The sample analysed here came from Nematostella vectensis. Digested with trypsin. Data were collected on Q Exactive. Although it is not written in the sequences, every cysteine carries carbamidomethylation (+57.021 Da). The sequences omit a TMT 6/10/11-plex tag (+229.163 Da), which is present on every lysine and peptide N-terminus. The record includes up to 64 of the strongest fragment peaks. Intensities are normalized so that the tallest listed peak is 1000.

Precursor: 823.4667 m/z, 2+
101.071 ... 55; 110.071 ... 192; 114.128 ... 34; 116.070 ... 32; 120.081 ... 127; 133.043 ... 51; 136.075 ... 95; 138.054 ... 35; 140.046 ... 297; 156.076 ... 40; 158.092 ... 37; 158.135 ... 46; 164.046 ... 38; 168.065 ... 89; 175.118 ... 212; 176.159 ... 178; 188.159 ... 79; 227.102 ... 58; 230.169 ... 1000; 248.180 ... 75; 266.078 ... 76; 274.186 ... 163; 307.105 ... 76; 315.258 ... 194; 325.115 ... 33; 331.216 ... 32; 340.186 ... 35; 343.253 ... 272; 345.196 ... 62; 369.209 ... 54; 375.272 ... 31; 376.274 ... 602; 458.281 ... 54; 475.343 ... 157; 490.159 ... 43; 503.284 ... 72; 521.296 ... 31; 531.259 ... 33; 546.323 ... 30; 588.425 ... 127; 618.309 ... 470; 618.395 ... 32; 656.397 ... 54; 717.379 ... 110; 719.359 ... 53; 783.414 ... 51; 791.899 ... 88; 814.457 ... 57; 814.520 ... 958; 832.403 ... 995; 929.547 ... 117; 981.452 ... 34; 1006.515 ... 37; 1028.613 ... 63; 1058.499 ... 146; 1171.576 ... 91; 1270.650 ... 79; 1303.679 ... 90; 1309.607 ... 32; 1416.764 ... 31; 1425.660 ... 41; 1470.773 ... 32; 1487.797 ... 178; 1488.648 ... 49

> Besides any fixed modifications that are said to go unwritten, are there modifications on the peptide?
No reportable modification.

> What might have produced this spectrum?
ICDVDPELVK
Confidence: confident
Close rivals: none

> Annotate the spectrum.
tag ion at 230.169; b5 at 832.403; y5 at 814.520; y1 at 376.274; b3 at 618.309; b1 at 343.253; a1 at 315.258; y2 at 475.343; b7 at 1058.499; y3 at 588.425; y6 at 929.547; b4 at 717.379; b8 at 1171.576; y9 at 1303.679; b9 at 1270.650; b2 at 503.284; y7 at 1028.613; internal-PE at 227.102; precursor-H2O 2+ at 814.457; imm(C(cam)) at 133.043; internal-CDVD at 490.159; internal-PEL at 340.186

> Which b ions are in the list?
b1, b2, b3, b4, b5, b7, b8 and b9.